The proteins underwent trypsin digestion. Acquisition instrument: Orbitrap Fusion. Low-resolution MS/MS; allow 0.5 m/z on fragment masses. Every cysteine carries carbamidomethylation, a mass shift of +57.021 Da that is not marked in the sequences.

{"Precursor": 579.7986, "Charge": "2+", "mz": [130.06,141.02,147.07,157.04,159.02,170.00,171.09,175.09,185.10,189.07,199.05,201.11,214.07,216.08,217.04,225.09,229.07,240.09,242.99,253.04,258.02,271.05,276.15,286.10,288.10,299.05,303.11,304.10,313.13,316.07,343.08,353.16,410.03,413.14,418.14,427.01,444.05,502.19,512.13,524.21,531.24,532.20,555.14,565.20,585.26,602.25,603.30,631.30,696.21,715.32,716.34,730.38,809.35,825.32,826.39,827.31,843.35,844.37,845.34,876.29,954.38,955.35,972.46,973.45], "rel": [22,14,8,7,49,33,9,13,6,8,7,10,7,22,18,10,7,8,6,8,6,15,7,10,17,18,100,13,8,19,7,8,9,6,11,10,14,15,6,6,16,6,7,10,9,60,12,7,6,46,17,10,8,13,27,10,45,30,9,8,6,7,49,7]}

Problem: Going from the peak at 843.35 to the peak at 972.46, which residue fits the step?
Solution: Measured gap 129.11 versus residue mass 129.04: a match to glutamate (E).

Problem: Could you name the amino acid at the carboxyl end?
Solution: Arginine, i.e. R.

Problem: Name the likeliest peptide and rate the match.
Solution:
1. WEQLALDQR (99%)

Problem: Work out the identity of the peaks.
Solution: 157.04 y1-H2O, 175.09 y1, 286.10 y2-NH3, 288.10 a2, 303.11 y2, 316.07 b2, 413.14 y7-H2O^2, 418.14 y3, 427.01 b3-NH3, 444.05 b3, 531.24 y4, 532.20 y4 isotope, 585.26 y5-NH3, 602.25 y5, 603.30 y5 isotope, 715.32 y6, 716.34 y6 isotope, 826.39 y7-NH3, 827.31 y7-NH3 isotope, 843.35 y7, 844.37 y7 isotope, 954.38 y8-H2O, 955.35 y8-NH3, 972.46 y8, 973.45 y8 isotope

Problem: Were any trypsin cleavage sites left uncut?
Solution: None were missed.

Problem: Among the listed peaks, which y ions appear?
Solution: y1, y2, y3, y4, y5, y6, y7 and y8.

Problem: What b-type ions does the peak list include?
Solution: b2 and b3.

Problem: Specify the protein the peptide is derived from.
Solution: DUF3318 domain-containing protein (Tery_1525, Q115L6), residues 76 to 84.